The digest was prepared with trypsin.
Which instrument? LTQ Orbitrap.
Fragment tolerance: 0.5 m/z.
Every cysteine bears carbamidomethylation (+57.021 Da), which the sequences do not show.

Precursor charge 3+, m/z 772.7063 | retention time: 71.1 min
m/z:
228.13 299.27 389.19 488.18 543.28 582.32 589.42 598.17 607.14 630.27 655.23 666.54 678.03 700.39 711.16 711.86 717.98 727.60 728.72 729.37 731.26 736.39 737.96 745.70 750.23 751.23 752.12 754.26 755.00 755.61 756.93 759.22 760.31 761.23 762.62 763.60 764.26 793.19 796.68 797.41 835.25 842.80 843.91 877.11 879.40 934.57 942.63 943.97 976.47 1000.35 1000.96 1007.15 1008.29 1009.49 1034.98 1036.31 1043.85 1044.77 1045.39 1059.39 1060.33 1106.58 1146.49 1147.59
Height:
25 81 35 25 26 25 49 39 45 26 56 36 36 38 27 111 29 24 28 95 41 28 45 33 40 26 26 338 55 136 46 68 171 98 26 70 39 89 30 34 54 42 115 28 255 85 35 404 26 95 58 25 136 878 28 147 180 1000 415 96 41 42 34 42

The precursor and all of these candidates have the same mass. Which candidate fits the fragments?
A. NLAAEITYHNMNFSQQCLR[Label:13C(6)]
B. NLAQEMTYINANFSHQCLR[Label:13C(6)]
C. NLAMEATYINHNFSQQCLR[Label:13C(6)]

Option C.

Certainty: very high
Annotation: 1044.77 y17 2+ | 1009.49 y16 2+ | 943.97 y15 2+ | 879.40 y14 2+ | 760.31 b13 2+ | 1036.31 y17-H2O 2+ or y17-NH3 2+ | 843.91 y13 2+ | 711.86 y11 2+ | 1059.39 b18-H2O 2+ | 793.19 y12 2+ | 299.27 b3 | 655.23 y10 2+ | 731.26 b7 | 797.41 y6 | 630.27 b6 | 228.13 b2 | 582.32 y4